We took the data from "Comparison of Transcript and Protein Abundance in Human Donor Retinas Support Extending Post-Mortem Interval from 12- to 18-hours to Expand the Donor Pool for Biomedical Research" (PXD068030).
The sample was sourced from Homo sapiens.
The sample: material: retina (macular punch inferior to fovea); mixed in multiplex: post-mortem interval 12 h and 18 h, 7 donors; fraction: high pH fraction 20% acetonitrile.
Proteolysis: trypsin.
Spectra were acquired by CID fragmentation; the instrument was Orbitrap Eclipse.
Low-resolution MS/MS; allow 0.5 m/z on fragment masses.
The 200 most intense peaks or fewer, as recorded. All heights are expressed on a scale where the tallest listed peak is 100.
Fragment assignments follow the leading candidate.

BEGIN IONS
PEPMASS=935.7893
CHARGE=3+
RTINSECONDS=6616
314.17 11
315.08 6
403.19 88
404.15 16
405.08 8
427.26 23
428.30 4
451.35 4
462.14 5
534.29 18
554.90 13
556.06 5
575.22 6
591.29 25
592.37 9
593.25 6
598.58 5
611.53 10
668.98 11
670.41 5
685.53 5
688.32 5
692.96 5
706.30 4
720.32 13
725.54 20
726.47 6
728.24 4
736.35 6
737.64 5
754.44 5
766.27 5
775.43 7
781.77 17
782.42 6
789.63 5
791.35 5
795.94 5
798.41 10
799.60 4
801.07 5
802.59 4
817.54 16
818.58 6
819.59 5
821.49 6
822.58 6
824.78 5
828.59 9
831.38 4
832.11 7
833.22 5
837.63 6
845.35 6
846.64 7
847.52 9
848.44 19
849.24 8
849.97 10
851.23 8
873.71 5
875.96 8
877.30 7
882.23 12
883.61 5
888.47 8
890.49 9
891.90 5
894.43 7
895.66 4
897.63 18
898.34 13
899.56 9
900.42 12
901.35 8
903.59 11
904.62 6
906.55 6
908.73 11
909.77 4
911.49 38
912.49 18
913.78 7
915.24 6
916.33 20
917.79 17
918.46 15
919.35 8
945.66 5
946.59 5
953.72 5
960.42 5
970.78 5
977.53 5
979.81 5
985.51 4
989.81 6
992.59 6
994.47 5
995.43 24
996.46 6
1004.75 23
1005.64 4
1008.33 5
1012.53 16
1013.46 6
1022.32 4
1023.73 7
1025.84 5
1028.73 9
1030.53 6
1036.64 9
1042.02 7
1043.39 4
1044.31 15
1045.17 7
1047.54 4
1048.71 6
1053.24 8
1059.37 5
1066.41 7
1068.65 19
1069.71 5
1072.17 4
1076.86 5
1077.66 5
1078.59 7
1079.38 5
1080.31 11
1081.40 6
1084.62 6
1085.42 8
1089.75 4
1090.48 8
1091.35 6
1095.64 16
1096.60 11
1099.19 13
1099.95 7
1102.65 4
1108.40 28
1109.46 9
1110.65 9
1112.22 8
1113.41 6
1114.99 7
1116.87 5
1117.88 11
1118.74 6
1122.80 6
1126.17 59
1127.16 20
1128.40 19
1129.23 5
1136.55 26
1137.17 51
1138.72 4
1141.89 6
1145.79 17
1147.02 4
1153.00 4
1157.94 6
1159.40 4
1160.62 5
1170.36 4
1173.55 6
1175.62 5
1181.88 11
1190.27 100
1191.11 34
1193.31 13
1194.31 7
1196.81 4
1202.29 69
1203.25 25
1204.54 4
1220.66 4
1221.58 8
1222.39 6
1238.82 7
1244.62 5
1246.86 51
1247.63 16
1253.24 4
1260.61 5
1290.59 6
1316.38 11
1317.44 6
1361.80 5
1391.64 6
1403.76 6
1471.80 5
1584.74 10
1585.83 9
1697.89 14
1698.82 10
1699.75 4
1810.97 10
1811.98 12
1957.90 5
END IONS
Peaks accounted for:
y3: 403.19
y4: 534.29
y5: 591.29
y6: 720.32
y7: 848.44
y8: 995.43
y9++: 554.90
y10: 1221.58
y10++: 611.53
y12++: 725.54
y15++: 897.63
y17++: 1004.75
y18++: 1068.65
y19++: 1126.17
y20++: 1190.27
y21++: 1246.86
b3: 314.17
b4: 427.26
b7: 798.41
b8: 911.49
b9: 1012.53
b13: 1471.80
b14: 1584.74
b15: 1697.89
b16: 1810.97
b17: 1957.90
b20++: 1136.55
b21++: 1202.29
b23++: 1316.38
y7-NH3: 831.38
y9-H2O: 1090.48
y10-NH3: 1204.54
y15-H2O++: 888.47
b8-NH3: 894.43
b10-H2O: 1095.64
b19-H2O++: 1099.19
b21-H2O++: 1193.31
y9 or b19++: 1108.40
y3 iso1: 404.15
b4 iso1: 428.30
y5 iso1: 592.37
b7 iso1: 799.60
b8 iso1: 912.49
y8 iso1: 996.46
b9 iso1: 1013.46
y9-H2O iso1: 1091.35
y10 iso1: 1222.39
b14 iso1: 1585.83
b15 iso1: 1698.82
b16 iso1: 1811.98
Top hit: (ac)-ASLLQDQLTTDQDLLLM(ox)QEGMPMR 99%
Precursor error: +2.4 ppm | Explained intensity: 46% | Bond coverage: 18 of 23 | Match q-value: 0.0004 | Source protein: 1-phosphatidylinositol 4,5-bisphosphate phosphodiesterase delta-4 (PLCD4, Q9BRC7) | Location: 2-25 | Protein's organism: Homo sapiens | Order not shown by the fragments: A1-L3, T10-Q12, P22-M23